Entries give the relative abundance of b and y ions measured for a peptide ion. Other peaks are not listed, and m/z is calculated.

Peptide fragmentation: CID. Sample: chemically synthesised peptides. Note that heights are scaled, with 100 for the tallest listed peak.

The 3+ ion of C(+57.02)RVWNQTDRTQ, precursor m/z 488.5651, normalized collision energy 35
147.08 / 8 (y1)
301.65 / 8 (b4++)
310.65 / 8 (y5++)
358.67 / 31 (b5++)
374.68 / 12 (y6++)
404.23 / 4 (y3)
416.21 / 15 (b3)
422.70 / 100 (b6++)
431.70 / 12 (y7++)
473.22 / 81 (b7++)
519.25 / 62 (y4)
524.74 / 4 (y8++)
602.29 / 15 (b4)
608.79 / 8 (b9++)
620.30 / 73 (y5)
659.31 / 31 (b10++)
716.33 / 19 (b5)
748.36 / 8 (y6)
844.39 / 8 (b6)

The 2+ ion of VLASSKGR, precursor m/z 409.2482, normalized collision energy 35
175.12 / 9 (y1)
213.16 / 31 (b2)
232.14 / 6 (y2)
267.65 / 4 (y5++)
284.20 / 7 (b3)
303.17 / 71 (y6++)
322.19 / 3 (b7++)
360.24 / 55 (y3)
371.23 / 3 (b4)
447.27 / 10 (y4)
458.26 / 4 (b5)
534.30 / 27 (y5)
586.36 / 6 (b6)
605.34 / 100 (y6)
643.38 / 3 (b7)
718.42 / 4 (y7)

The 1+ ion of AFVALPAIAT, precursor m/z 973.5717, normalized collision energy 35
389.22 / 2 (b4)
472.28 / 29 (y5)
502.30 / 11 (b5)
585.36 / 4 (y6)
599.36 / 5 (b6)
656.40 / 4 (y7)
670.39 / 29 (b7)
755.47 / 16 (y8)
783.48 / 100 (b8)
854.51 / 71 (b9)

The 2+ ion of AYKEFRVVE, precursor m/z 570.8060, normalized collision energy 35
235.11 / 12 (b2)
247.13 / 7 (y2)
346.20 / 1 (y3)
363.20 / 7 (b3)
389.71 / 1 (y6++)
398.21 / 5 (b6++)
447.75 / 14 (b7++)
453.76 / 100 (y7++)
492.25 / 20 (b4)
497.28 / 66 (b8++)
502.30 / 13 (y4)
535.29 / 21 (y8++)
639.31 / 4 (b5)
649.37 / 52 (y5)
778.41 / 83 (y6)
795.41 / 6 (b6)
894.48 / 13 (b7)
906.50 / 26 (y7)
993.55 / 7 (b8)

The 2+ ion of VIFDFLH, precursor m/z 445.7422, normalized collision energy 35
213.16 / 29 (b2)
339.67 / 2 (y5++)
360.23 / 2 (b3)
416.23 / 1 (y3)
531.26 / 5 (y4)
678.32 / 100 (y5)
791.41 / 2 (y6)

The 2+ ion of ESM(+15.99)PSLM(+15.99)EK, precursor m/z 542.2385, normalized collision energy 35
276.16 / 5 (y2)
360.68 / 4 (y6++)
364.12 / 8 (b3)
423.19 / 22 (y3)
434.20 / 19 (y7++)
461.17 / 1 (b4)
477.72 / 4 (y8++)
536.27 / 9 (y4)
623.31 / 4 (y5)
720.36 / 100 (y6)
808.32 / 3 (b7)
867.40 / 3 (y7)
937.36 / 4 (b8)
954.43 / 1 (y8)

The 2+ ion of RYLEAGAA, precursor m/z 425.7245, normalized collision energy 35
161.09 / 2 (y2)
218.11 / 2 (y3)
289.15 / 3 (y4)
345.68 / 3 (b6++)
381.20 / 100 (b7++)
433.26 / 1 (b3)
562.30 / 5 (b4)
633.34 / 5 (b5)
690.36 / 10 (b6)
761.39 / 18 (b7)

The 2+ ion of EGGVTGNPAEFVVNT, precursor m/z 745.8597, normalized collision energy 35
234.11 / 12 (y2)
244.09 / 1 (b3)
333.18 / 17 (y3)
343.16 / 14 (b4)
432.25 / 13 (y4)
444.21 / 13 (b5)
501.23 / 10 (b6)
579.31 / 60 (y5)
615.27 / 41 (b7)
708.36 / 17 (y6)
712.33 / 5 (b8)
779.39 / 3 (y7)
783.36 / 13 (b9)
876.45 / 54 (y8)
912.41 / 59 (b10)
990.49 / 13 (y9)
1047.51 / 10 (y10)
1059.47 / 44 (b11)
1148.56 / 15 (y11)
1158.54 / 78 (b12)
1257.61 / 100 (b13)
1371.65 / 1 (b14)

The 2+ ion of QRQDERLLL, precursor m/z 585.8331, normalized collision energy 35
245.19 / 2 (y2)
285.17 / 5 (b2)
407.20 / 11 (b6++)
413.23 / 2 (b3)
443.75 / 1 (y7++)
463.74 / 7 (b7++)
514.37 / 13 (y4)
520.29 / 28 (b8++)
521.80 / 3 (y8++)
528.25 / 92 (b4)
643.41 / 100 (y5)
657.30 / 6 (b5)
758.44 / 4 (y6)
886.50 / 7 (y7)

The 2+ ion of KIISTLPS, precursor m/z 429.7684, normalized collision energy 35
203.10 / 71 (y2)
242.19 / 2 (b2)
316.19 / 10 (y3)
355.27 / 18 (b3)
377.25 / 13 (b7++)
442.30 / 2 (b4)
504.27 / 14 (y5)
543.35 / 10 (b5)
617.35 / 3 (y6)
656.43 / 100 (b6)

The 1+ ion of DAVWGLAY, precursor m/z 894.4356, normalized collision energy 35
286.14 / 1 (b3)
472.22 / 9 (b4)
529.24 / 7 (b5)
609.30 / 23 (y5)
642.32 / 49 (b6)
708.37 / 4 (y6)
713.36 / 100 (b7)